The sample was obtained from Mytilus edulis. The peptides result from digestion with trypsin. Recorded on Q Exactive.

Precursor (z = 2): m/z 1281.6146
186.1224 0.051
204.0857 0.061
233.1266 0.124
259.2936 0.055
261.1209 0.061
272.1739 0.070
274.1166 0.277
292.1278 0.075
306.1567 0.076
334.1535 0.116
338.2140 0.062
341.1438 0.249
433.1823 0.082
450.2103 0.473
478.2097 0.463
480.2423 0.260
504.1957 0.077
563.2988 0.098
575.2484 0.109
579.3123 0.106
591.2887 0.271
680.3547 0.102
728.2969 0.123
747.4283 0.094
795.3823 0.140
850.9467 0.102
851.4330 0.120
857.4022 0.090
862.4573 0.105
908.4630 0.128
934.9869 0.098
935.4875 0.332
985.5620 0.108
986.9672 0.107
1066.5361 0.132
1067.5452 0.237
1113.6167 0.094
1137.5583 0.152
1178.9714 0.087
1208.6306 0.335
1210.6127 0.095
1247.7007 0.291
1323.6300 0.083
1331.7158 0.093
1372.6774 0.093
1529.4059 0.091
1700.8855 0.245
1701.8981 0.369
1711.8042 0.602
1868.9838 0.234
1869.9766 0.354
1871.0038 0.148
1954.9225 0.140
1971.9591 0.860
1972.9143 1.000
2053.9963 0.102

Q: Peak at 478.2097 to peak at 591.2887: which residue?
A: A gap of 113.0790 fits leucine or isoleucine (L/I), residue mass 113.0841.

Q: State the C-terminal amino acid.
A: Lysine (K).

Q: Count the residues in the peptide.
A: It has 23 residues.

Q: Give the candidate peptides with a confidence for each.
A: GSFWIPYPDQYAASALDTVGFEK (high)

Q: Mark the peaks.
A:
274.1166 → b3-H2O
292.1278 → b3
341.1438 → int(PDQ)
450.2103 → a4
478.2097 → b4
480.2423 → y4
579.3123 → y5
591.2887 → b5
680.3547 → y6
795.3823 → y7
908.4630 → y8
1066.5361 → y10
1137.5583 → y11
1208.6306 → y12
1711.8042 → y16
1954.9225 → y18-NH3
1971.9591 → y18

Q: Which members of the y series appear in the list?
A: y4, y5, y6, y7, y8, y10, y11, y12, y16 and y18.